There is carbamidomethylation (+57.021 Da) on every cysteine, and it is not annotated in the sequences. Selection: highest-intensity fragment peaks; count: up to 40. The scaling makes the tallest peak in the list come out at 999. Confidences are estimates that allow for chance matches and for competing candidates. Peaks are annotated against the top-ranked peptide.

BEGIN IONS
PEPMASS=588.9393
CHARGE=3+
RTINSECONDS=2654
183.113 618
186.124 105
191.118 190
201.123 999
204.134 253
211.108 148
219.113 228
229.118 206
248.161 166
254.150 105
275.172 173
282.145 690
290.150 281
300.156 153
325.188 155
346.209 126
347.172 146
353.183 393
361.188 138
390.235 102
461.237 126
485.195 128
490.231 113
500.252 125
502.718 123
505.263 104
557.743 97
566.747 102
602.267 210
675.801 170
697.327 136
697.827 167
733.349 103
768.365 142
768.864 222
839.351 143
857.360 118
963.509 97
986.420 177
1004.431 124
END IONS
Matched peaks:
- y2, 248.161
- y4, 390.235
- y5, 505.263
- b2, 229.118
- b3, 300.156
- b2-H2O, 211.108
- b3-H2O, 282.145
- b4-H2O, 353.183
- b5-H2O, 500.252
- a2, 201.123
- int AF-CO, 191.118
- int AF, 219.113
- int AAF, 290.150
- int FAQ, 347.172
- int AAFA, 361.188
Best hit: EVAAFAQFGSDLDAATK with an aluminium ion in place of three protons (+23.958 Da) (unlocalised)
Posterior probability: 40%
Other contenders: -

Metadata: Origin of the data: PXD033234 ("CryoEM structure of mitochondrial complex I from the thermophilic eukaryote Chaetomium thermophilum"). Sample species: Thermochaetoides thermophila. Sample conditions: material: purified mitochondrial complex I. Cleaved with trypsin. Instrument: Orbitrap Fusion Lumos (fragmentation by HCD).